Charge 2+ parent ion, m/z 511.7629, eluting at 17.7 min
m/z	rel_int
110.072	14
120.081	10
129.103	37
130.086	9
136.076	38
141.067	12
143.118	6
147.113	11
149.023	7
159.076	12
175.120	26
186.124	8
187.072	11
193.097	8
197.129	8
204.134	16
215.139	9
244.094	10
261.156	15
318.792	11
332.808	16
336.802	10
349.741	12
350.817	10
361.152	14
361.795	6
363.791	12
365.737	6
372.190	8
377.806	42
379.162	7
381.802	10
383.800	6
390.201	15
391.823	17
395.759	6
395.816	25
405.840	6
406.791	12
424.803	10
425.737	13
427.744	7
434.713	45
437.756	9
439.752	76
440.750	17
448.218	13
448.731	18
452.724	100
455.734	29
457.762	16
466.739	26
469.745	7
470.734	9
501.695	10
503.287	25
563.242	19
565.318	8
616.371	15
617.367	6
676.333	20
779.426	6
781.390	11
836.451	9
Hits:
- ADGYILE[Carbamidomethyl]GK 0.75
Fragment ions:
129.103	y1-H2O+
130.086	y1-NH3+
136.076	immonium Y
147.113	y1+
159.076	a2+
186.124	y2-H2O+
187.072	b2+
204.134	y2+
244.094	b3+
372.190	y3-H2O+
390.201	y3+
503.287	y4+
616.371	y5+
779.426	y6+
836.451	y7+

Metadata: Sample species: Arabidopsis thaliana. Anti-FLAG immunoprecipitation of pupylated proteins, SDS-PAGE, in-gel trypsin digestion, C18 tip cleanup; Easy-nLC 1200 C18 42-min gradient, Orbitrap Fusion Lumos DDA, label-free quantification in Proteome Discoverer 2.2. Recorded for this sample: strain: Col-0; extract: anti-FLAG immunoprecipitation of pupylated proteins. Cleaved with trypsin. Instrument used: Orbitrap Fusion Lumos. Fragmentation used: HCD.